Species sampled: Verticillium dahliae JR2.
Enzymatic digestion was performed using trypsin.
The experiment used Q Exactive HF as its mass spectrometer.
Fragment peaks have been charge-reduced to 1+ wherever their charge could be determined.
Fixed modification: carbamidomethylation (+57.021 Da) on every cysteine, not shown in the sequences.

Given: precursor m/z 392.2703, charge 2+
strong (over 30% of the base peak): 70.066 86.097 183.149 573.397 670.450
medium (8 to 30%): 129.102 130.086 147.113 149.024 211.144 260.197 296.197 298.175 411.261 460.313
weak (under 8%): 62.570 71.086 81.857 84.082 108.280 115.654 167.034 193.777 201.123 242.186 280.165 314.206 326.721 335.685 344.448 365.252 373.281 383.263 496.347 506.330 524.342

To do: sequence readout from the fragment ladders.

Taking the precursor at m/z 392.2703 with its charge of 2+, we get a neutral mass of 782.526 Da.

y ladder, starting at 19.018 for water plus a proton, read from the C-terminus:
y1 147.113: +128.095 = K
y2 260.197: +113.084 = L/I
y3 373.281: +113.084 = L/I
y5 573.397: +200.116 = possibly L/I + S, or T + V
Intact peptide (MH+) less the final y ion: 210.14 = possibly L/I + P

b series read N-terminus first; origin at a proton (1.007):
b2 211.144: +210.137 = possibly L/I + P
b3 298.175: +87.031 = S
b4 411.261: +113.086 = L/I
b5 524.342: +113.081 = L/I
How far from the last b ion to MH+ minus water? 241.18 = possibly K + L/I

What the steps support is [210.137 Da]SLLLK; they leave the rest open. Read L as L or I.

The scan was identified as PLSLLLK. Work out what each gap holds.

210.137 = PL (calculated 210.137)
Whole peptide: calculated 782.527 Da, measured 782.526.

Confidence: 98%
Peak identities:
ion	m/z
imm P	70.066
imm K-17	84.082
imm L/I	86.097
y1-18	129.102
y1-17	130.086
y1	147.113
a2	183.149
int LS	201.123
b2	211.144
y2-18	242.186
y2	260.197
b3-18	280.165
int LSL-18	296.197
b3	298.175
int LSL	314.206
y3	373.281
parent-18(2+)	383.263
b4	411.261
a5	496.347
b5-18	506.330
b5	524.342
y5	573.397